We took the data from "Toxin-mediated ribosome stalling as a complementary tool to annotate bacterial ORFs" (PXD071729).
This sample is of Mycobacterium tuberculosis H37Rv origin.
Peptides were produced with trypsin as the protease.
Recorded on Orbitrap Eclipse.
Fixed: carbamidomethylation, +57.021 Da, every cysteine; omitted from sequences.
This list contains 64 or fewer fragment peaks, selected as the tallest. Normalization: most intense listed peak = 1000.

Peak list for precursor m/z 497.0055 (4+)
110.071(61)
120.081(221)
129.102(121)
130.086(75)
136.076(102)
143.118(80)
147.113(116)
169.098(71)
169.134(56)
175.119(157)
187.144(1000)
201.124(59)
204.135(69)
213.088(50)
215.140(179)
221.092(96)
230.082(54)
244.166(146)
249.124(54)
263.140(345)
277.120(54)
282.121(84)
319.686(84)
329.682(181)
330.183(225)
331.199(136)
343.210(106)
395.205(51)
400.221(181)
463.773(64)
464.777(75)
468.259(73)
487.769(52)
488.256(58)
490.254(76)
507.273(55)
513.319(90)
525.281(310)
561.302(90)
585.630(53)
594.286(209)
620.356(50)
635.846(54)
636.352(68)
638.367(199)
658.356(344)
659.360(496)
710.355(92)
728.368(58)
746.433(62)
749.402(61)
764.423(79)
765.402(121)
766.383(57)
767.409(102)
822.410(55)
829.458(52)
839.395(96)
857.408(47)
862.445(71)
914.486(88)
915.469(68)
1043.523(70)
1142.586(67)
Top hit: TLEENQKVEFEIGHSPK (confidence 0.99)
Molecular formula: C87H137N23O30; Calculated mass: 1983.9902 Da; Matched intensity: 50%; Cleavages seen: 12 of 16; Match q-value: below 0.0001; Protein: Probable cold shock protein A (cspA, P9WP75); Location: 41-57; Observed mass: 1983.993 Da
Explained peaks: 147.113 (y(1)), 244.166 (y(2)), 331.199 (y(3)), 468.259 (y(4)), 525.281 (y(5)), 263.140 (y(5)^2+), 638.367 (y(6)), 319.686 (y(6)^2+), 767.409 (y(7)), 914.486 (y(8)), 1043.523 (y(9)), 1142.586 (y(10)), 635.846 (y(11)^2+), 215.140 (b(2)), 129.102 (y(1)-18), 130.086 (y(1)-17), 507.273 (y(5)-18), 620.356 (y(6)-18), 749.402 (y(7)-18), 187.144 (a(2)), 249.124 (int EF-28), 277.120 (int EF), 282.121 (int GHS), 395.205 (int IGHS), 110.071 (imm H), 120.081 (imm F), 636.352 (y(11)^2+ iso1)